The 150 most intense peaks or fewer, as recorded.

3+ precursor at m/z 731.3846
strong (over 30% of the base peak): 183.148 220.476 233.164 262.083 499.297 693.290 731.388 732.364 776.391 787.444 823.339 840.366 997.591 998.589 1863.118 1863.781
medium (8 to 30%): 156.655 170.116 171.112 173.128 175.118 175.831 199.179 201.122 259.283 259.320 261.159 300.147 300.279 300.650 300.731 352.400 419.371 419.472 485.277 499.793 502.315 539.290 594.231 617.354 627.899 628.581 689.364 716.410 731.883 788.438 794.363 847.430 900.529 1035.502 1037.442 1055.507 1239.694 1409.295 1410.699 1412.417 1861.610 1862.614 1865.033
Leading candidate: M[Oxidation]NFANVFIGANPLAVDLLEK 99%
Modifications: oxidation on M1
Bond coverage: 11 of 19
Protein: Mitogen-activated protein kinase 14 (MAPK14, Q16539)
Residues: 268-287
Observed mass: 2191.132 Da
Ions assigned: 502.32 = y_4; 617.35 = y_5; 716.41 = y_6; 787.44 = y_7; 900.53 = y_8; 997.59 = y_9; 499.30 = y_9++; 1239.69 = y_12; 262.08 = b_2; 594.23 = b_5; 693.29 = b_6; 840.37 = b_7; 823.34 = b_7-NH3; 998.59 = y_9 M+1

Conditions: Organism(s): Homo sapiens. Conditions of this sample: strain: HEK293; material: cell lysate; extract: GFP-Trap affinity pull-down. Digested with trypsin. Run on Q Exactive HF-X, fragmented with HCD.